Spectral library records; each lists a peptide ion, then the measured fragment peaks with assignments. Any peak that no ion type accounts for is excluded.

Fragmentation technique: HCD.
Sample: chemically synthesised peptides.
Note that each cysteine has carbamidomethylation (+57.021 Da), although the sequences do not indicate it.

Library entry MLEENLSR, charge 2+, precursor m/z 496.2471
104.053   92 (M immonium)
175.119   26 (y1)
215.139   17 (int(LE-CO))
217.137   627 (a2)
243.133   12 (int(LE))
245.132   477 (b2)
259.092   11 (int(EE))
262.151   93 (y2)
374.176   115 (b3)
375.235   28 (y3)
430.728   83 (y7^2)
472.247   44 (y4-NH3)
487.242   80 (precursor-H2O^2)
487.736   83 (precursor-NH3^2)
489.276   85 (y4)
503.218   28 (b4)
600.232   10 (b5-NH3)
617.264   17 (b5)
618.321   228 (y5)
713.321   14 (b6-NH3)
729.353   26 (y6-H2O)
730.345   38 (b6)
747.362   999 (y6)
860.448   257 (y7)
Match confidence: almost certain

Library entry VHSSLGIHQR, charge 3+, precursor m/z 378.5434
110.071   81 (H immonium)
147.076   11 (int(SS-CO))
175.071   19 (int(SS))
175.119   27 (y1)
209.140   70 (a2)
220.622   154 (y3^2)
225.098   17 (int(HS))
237.134   291 (b2)
277.161   17 (y4^2)
303.177   88 (y2)
305.674   46 (y5^2)
324.166   15 (b3)
345.177   33 (int(SSLG))
345.521   999 (y9^3)
362.217   85 (y6^2)
372.540   305 (precursor-H2O^3)
405.732   76 (y7^2)
416.227   17 (b8^2)
440.238   255 (y3)
449.248   666 (y8^2)
508.773   51 (y9-H2O^2)
517.778   136 (y9^2)
553.319   33 (y4)
563.292   25 (b6-H2O)
581.304   92 (b6)
610.341   130 (y5)
676.375   12 (b7-H2O)
694.385   27 (b7)
723.428   27 (y6)
Match confidence: almost certain

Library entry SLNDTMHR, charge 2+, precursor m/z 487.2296
173.128   700 (a2)
175.119   162 (y1)
201.123   433 (b2)
230.078   39 (int(ND))
312.178   114 (y2)
315.164   59 (b3)
378.166   37 (y6-H2O^2)
378.657   55 (y6-NH3^2)
387.171   754 (y6^2)
430.192   71 (b4)
443.219   86 (y3)
443.714   136 (y7^2)
478.226   295 (precursor-H2O^2)
478.719   458 (precursor-NH3^2)
513.226   33 (b5-H2O)
531.240   32 (b5)
544.265   226 (y4)
659.292   277 (y5)
756.305   51 (y6-NH3)
773.335   999 (y6)
799.340   77 (b7)
Match confidence: almost certain

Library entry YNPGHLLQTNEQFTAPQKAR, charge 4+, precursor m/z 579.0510
136.076   181 (Y immonium)
250.118   47 (a2)
261.087   69 (b2-NH3)
278.114   260 (b2)
523.792   32 (y9^2)
569.786   67 (b10^2)
574.542   67 (precursor-H2O^4)
574.793   158 (precursor-NH3^4)
575.041   195 (precursor-NH3^4 13C)
575.290   206 (precursor-NH3^4 13C2)
582.317   86 (y15^3)
588.320   38 (y10^2)
599.365   24 (y5)
628.000   24 (y16^3)
645.330   45 (y11^2)
679.362   999 (y18^3)
695.856   64 (y12^2)
696.362   105 (y12^2 13C)
717.376   55 (y19^3)
759.887   52 (y13^2)
760.385   57 (y13^2 13C)
Match confidence: almost certain